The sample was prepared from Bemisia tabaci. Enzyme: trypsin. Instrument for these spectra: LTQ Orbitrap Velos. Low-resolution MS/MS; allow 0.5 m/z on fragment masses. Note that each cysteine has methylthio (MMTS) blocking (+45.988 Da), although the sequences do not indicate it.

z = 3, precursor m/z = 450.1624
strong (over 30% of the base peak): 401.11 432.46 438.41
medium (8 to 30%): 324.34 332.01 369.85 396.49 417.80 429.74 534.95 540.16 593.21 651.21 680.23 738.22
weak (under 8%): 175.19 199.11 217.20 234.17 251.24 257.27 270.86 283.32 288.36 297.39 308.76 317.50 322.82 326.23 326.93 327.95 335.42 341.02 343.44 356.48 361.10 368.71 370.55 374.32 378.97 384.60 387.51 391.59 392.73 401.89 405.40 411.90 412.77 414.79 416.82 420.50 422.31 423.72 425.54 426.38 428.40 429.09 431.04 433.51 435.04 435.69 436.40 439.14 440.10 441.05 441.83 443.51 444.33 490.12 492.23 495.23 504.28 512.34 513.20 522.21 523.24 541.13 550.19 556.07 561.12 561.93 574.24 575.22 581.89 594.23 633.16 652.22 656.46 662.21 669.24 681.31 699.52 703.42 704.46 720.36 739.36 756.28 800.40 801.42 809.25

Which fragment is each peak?
540.16 -> y4+, 669.24 -> y5+ +E, 492.23 -> b4+, 593.21 -> b5+ +T, 680.23 -> b6+ +S, 809.25 -> b7+ +E, 513.20 -> b9++ +SE, 651.21 -> y5-H2O+, 738.22 -> y6-H2O+, 369.85 -> y6-H2O++, 575.22 -> b5-H2O+, 541.13 -> y4+ isotope, 594.23 -> b5+ isotope, 652.22 -> y5-H2O+ isotope, 681.31 -> b6+ isotope, 739.36 -> y6-H2O+ isotope

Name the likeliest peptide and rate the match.
RGECTSESECR
Reliability: 99%

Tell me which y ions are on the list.
y4 and y5.

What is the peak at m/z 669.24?
The peak at m/z 669.24 belongs to y5+, i.e. the last 5 residues (ESECR), charge 1+.